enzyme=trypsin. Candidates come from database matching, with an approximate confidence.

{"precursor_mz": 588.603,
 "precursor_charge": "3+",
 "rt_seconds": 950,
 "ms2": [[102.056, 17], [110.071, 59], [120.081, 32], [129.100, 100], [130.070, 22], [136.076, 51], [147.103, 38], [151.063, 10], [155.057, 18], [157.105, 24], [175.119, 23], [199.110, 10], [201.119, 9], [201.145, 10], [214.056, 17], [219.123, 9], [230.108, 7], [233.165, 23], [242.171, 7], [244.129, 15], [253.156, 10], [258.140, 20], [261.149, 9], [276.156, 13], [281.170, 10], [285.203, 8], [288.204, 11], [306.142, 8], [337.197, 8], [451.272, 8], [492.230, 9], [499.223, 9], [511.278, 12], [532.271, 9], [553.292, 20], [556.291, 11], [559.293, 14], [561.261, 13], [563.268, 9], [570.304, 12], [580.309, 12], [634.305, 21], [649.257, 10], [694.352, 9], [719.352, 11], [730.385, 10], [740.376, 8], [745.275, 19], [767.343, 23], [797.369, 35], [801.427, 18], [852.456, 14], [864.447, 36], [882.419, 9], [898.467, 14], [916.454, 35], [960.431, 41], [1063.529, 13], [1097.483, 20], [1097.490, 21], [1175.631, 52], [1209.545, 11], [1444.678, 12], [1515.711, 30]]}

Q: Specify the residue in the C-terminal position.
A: Lysine, symbol K.

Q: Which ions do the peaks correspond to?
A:
- y2, 276.16
- y4, 492.23
- y5, 563.27
- y6, 634.31
- y7, 797.37
- y8, 960.43
- y9, 1097.49
- y12, 1444.68
- y13, 1515.71
- y2-NH3 2+, 130.07
- b7-CH4SO, 740.38
- immonium E, 102.06
- immonium H, 110.07
- immonium Y, 136.08

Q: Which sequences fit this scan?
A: TM[Oxidation]AAYLHYYAASEEK (99%)

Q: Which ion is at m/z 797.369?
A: The signal at m/z 797.369 is annotated y7: the last 7 residues (YAASEEK), charge 1+.

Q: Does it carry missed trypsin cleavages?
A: No, none.